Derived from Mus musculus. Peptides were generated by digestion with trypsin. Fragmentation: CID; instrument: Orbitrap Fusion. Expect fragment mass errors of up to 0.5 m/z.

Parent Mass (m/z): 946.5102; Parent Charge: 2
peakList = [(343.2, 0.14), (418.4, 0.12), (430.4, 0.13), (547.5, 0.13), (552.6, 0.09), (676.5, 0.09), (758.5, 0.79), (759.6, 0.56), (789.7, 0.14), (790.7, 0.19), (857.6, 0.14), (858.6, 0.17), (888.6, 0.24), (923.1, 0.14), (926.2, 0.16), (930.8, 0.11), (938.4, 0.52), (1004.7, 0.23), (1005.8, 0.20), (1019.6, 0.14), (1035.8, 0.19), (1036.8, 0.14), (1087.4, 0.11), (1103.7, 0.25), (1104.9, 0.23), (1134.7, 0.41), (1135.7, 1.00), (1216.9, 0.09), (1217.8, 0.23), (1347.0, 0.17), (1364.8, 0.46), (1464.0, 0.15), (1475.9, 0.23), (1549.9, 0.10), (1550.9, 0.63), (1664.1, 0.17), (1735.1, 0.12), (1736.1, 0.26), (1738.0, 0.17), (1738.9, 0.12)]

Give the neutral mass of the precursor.
1891.006 Da [(m/z − 1.00728) × 2].

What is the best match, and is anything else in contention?
  (tmt)-LSVNDVFVIEEWGR [99%]

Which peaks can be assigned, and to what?
mz,ion
343.2,b_1
418.4,y_3
430.4,b_2
547.5,y_4
676.5,y_5
758.5,b_5
789.7,y_6
857.6,b_6
888.6,y_7
1004.7,b_7
1035.8,y_8
1036.8,y_8 13C
1103.7,b_8
1134.7,y_9
1216.9,b_9
1549.9,y_13

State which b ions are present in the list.
b1, b2, b5, b6, b7, b8 and b9.

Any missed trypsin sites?
None.

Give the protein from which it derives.
Peroxiredoxin-5, mitochondrial (Prdx5, P99029), residues 122 to 135.

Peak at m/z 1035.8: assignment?
Ion: y_8. m/z: 1035.8. Corresponds to the last 8 residues (FVIEEWGR), charge 1+.